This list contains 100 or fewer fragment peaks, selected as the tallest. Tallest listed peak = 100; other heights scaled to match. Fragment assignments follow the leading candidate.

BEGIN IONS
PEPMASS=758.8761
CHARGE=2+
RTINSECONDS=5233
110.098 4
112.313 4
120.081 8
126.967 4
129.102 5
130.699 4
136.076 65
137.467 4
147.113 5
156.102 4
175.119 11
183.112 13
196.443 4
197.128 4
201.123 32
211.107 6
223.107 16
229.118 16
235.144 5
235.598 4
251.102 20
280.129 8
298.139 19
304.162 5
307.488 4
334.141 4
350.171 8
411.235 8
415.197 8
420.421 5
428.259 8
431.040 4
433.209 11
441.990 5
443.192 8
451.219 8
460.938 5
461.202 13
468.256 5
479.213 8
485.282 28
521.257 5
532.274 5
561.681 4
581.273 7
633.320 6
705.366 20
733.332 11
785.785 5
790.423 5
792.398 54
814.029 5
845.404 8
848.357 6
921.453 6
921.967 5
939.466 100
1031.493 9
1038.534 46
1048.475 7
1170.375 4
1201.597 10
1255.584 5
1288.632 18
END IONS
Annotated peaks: y1 +R at 175.119 | y4 +PGV at 428.259 | y5 +G at 485.282 | y7 +GY at 705.366 | y8 +S at 792.398 | y9 +F at 939.466 | y10 +V at 1038.534 | y11 +Y at 1201.597 | y12 +S at 1288.632 | b2 +EV at 229.118 | b4 +SY at 479.213 | y4-NH3 at 411.235 | y5-NH3 at 468.256 | y9-H2O at 921.453 | b2-H2O at 211.107 | b3-H2O at 298.139 | b4-H2O at 461.202 | a2 at 201.123 | a4 at 451.219 | internal-SY-CO at 223.107 | internal-SY at 251.102 | internal-VSY at 350.171 | immonium F at 120.081 | immonium Y at 136.076
Best candidate: EVSYVFSGYGPGVR (99%)
Modifications: none
Elemental formula: C70H101N17O21
Theoretical neutral mass: 1515.7358 Da
Cleavages seen: 9 of 13
Measured neutral mass: 1515.738 Da
Order not shown by the fragments: E1-V2, G8-Y9, P11-V13

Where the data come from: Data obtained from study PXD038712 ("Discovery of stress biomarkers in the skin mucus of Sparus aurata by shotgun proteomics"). Species: Sparus aurata. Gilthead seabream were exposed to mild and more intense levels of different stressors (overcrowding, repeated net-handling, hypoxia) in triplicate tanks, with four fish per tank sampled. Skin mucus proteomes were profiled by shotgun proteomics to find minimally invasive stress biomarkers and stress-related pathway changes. Sample details: material: skin mucus; treatment: hypoxia. Cleavage enzyme: trypsin. Mass spectrometer: Q Exactive.